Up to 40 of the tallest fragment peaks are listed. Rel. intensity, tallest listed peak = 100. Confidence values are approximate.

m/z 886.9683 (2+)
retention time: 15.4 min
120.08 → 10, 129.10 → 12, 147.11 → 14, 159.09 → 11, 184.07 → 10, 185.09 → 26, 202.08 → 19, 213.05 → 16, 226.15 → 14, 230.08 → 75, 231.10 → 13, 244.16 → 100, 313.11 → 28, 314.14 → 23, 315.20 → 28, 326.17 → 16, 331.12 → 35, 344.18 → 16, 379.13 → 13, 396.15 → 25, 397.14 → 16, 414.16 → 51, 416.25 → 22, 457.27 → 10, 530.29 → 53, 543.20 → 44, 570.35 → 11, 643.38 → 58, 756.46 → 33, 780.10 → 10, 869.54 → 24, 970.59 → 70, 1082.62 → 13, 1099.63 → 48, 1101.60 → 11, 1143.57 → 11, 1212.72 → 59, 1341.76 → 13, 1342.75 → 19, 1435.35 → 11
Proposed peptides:
#1 NDTTEIETLLLNTAPK, near certain, 99%
Modified residues: none; Formula: C76H129N19O29; Precursor mass error: +1.0 ppm; Matched intensity: 81%; Neutral mass: 1771.922 Da; Stretches of unproven order: N1-D2
Fragment assignments: 147.11 is y1, 244.16 is y2, 315.20 is y3, 416.25 is y4, 530.29 is y5, 643.38 is y6, 756.46 is y7, 869.54 is y8, 970.59 is y9, 1099.63 is y10, 1212.72 is y11, 1341.76 is y12, 230.08 is b2, 331.12 is b3, 129.10 is y1-H2O, 226.15 is y2-H2O, 1082.62 is y10-NH3, 213.05 is b2-NH3, 313.11 is b3-H2O, 414.16 is b4-H2O, 543.20 is b5-H2O, 202.08 is a2, 231.10 is int. TE, 326.17 is int. TEI-H2O, 344.18 is int. TEI, 457.27 is int. IETL

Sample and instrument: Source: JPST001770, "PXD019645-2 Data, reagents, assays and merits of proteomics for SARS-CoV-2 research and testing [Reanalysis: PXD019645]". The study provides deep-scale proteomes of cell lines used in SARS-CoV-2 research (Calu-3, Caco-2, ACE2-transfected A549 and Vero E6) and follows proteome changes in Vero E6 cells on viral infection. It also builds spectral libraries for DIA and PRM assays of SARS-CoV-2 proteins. The protease here was trypsin. Mass spectrometer: Orbitrap Fusion Lumos.